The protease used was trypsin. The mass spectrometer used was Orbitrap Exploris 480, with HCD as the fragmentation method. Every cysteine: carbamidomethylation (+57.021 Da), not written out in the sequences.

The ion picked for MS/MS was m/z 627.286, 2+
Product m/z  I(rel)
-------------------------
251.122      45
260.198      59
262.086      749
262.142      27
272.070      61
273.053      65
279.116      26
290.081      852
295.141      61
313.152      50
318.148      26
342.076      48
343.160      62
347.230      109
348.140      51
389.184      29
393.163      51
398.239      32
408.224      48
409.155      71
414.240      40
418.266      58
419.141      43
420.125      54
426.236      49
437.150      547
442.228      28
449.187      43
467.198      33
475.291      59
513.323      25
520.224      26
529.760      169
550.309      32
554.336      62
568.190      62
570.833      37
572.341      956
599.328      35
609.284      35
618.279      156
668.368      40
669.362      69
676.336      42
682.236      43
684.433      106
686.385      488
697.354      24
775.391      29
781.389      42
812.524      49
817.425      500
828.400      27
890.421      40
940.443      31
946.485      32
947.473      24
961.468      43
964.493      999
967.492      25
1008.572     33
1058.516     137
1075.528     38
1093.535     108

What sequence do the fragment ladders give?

The precursor's neutral mass is 1252.557 Da, given m/z 627.286 and charge 2+.

Beginning at water plus a proton (19.018), read the y ions from the C-terminus:
y2 260.198: +241.180 = possibly K + L/I (order not shown)
y3 347.230: +87.032 = S
y4 418.266: +71.036 = A
y5 475.291: +57.025 = G
y6 572.341: +97.050 = P
y7 686.385: +114.044 = N
y8 817.425: +131.040 = M
y9 964.493: +147.068 = F
y10 1093.535: +129.042 = E
Difference between MH+ and the last y ion: 160.03 = C(+57.02)

b ions in order from the N-terminus, measured from a proton (1.007):
b2 290.081: +289.074 = possibly C(+57.02) + E (order not shown)
b3 437.150: +147.069 = F
b4 568.190: +131.040 = M
b5 682.236: +114.046 = N

What the steps support is CEFMNPGAS[gap 241.180]; they leave the rest open.

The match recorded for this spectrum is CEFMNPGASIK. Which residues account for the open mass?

The gap of 241.180 is IK, calculated 241.179.
The whole peptide comes to 1252.558 Da, against 1252.557 measured.

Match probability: 0.99
What each peak is:
- 251.122: int FM-CO
- 260.198: y2
- 262.086: a2
- 272.070: b2-H2O
- 279.116: int FM
- 290.081: b2
- 313.152: int PGAS
- 347.230: y3
- 393.163: int FMN
- 409.155: a3
- 418.266: y4
- 419.141: b3-H2O
- 426.236: int PGASI
- 437.150: b3
- 475.291: y5
- 554.336: y6-H2O
- 568.190: b4
- 572.341: y6
- 618.279: precursor-H2O^2
- 668.368: y7-H2O
- 669.362: y7-NH3
- 682.236: b5
- 686.385: y7
- 817.425: y8
- 946.485: y9-H2O
- 947.473: y9-NH3
- 964.493: y9
- 1075.528: y10-H2O
- 1093.535: y10